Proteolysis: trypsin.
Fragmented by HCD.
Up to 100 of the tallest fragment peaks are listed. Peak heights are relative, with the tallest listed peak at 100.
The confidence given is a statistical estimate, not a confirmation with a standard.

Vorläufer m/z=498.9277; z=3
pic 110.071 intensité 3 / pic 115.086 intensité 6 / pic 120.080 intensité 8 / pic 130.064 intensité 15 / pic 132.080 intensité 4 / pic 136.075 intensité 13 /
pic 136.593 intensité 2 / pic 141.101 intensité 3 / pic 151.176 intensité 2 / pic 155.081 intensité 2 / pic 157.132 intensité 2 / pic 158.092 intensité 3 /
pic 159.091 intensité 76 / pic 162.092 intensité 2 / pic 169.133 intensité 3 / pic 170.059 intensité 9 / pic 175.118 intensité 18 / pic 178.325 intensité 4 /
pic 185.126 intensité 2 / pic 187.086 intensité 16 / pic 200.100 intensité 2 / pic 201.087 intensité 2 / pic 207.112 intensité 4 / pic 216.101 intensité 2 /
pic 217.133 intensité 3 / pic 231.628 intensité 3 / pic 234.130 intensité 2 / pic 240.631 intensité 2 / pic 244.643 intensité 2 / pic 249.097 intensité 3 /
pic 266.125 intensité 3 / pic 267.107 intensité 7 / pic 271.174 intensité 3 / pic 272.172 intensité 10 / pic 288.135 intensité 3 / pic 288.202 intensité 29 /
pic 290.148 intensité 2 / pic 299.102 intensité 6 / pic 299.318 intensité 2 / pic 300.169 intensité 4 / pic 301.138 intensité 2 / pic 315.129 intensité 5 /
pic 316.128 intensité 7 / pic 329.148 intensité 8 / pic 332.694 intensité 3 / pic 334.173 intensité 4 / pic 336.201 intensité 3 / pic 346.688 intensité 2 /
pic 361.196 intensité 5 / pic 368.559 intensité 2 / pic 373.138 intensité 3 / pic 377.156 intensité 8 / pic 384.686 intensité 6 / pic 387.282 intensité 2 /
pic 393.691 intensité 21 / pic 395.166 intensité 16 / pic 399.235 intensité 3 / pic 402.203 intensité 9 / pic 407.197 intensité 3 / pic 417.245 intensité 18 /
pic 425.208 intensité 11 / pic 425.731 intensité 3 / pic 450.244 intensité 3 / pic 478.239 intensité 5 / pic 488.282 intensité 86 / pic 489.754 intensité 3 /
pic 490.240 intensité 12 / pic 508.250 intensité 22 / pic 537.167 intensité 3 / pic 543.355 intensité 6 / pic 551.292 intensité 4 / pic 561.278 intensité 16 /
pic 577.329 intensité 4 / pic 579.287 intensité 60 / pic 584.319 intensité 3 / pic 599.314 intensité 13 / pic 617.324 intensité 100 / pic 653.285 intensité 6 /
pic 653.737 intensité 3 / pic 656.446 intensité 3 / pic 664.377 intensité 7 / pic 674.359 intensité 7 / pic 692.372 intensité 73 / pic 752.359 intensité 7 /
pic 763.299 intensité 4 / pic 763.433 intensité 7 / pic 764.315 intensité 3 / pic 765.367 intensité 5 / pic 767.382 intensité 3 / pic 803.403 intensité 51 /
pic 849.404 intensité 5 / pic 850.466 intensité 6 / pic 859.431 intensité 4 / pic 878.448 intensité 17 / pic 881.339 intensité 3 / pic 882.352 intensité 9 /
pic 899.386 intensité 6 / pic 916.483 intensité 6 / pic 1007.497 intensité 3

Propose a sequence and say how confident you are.
EHQIALWEAELR (99%)

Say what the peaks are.
| m/z | ion |
|---|---|
| 617.324 | y5 |
| 488.282 | y4 |
| 159.091 | Imm-W |
| 692.372 | b6 |
| 579.287 | b5 |
| 803.403 | y6 |
| 288.202 | y2 |
| 508.250 | b4 |
| 393.691 | y6-NH3(2+) |
| 175.118 | y1 |
| 417.245 | y3 |
| 878.448 | b7 |
| 395.166 | b3 |
| 561.278 | b5-H2O |
| 599.314 | y5-H2O |
| 490.240 | b4-H2O |
| 402.203 | y6(2+) |
| 377.156 | b3-H2O |
| 316.128 | int WE |
| 664.377 | a6 |
| 267.107 | b2 |
| 674.359 | b6-H2O |
| 916.483 | y7 |
| 551.292 | a5 |
| 300.169 | int LW |
| 288.135 | int WE-CO |
| 271.174 | y2-NH3 |
| 450.244 | int HQIA |
| 158.092 | y1-NH3 |
| 110.071 | Imm-H |
| 266.125 | int HQ |
| 399.235 | y3-H2O |
| 1007.497 | b8 |
| 249.097 | b2-H2O |
| 290.148 | b5(2+) |
| 185.126 | int IA |
| 244.643 | y4(2+) |
| 201.087 | int EA |
| 346.688 | b6(2+) |
| 157.132 | int IA-CO |

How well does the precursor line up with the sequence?
m/z (calc) = 498.9282; error = -0.9 ppm.

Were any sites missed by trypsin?
Missed sites: 0.

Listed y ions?
y1, y2, y3, y4, y5, y6 and y7.